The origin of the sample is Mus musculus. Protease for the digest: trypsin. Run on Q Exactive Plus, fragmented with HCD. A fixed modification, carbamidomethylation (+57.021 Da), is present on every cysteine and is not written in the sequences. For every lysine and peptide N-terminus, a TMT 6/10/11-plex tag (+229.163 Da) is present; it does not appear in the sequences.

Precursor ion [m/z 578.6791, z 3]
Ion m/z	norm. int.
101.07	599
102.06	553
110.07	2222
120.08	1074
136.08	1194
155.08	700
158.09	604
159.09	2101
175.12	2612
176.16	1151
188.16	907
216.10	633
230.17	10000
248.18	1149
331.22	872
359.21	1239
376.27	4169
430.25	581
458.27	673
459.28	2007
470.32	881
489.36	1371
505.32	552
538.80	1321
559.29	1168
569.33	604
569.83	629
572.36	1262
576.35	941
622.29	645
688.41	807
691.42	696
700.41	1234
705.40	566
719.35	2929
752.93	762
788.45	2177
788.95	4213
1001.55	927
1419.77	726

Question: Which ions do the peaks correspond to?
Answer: y1 +K (376.27); y2 +E (505.32); y3 +A (576.35); y4 +E (705.40); y8²⁺ (688.41); y8³⁺ (459.28); b1 +E (359.21); b2 +A (430.25); b3 +E (559.29); a1 (331.22); immonium E (102.06); whole tag (230.17)

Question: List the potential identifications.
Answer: {"EAELKEAEK": 0.99}